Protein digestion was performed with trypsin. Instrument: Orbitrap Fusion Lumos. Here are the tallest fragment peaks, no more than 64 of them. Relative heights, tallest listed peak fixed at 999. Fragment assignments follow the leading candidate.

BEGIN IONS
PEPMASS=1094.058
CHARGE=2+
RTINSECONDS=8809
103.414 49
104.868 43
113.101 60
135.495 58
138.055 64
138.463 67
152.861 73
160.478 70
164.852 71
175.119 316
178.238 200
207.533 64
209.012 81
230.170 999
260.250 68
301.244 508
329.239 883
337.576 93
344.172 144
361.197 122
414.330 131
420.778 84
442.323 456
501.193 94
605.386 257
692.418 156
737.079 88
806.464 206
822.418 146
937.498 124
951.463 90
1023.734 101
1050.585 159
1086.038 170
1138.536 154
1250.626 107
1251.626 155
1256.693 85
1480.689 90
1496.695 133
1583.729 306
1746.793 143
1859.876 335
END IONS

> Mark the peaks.
175.119,y1
361.197,y2
822.418,y6
951.463,y7
1250.626,y10
329.239,b1
442.323,b2
605.386,b3
692.418,b4
806.464,b5
937.498,b6
1050.585,b7
344.172,y2-NH3
301.244,a1
414.330,a2
230.170,tag ion
1251.626,y10 iso1

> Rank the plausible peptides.
[TMT6plex]-VLYSNMLGEENAYLWR, near certain, 99%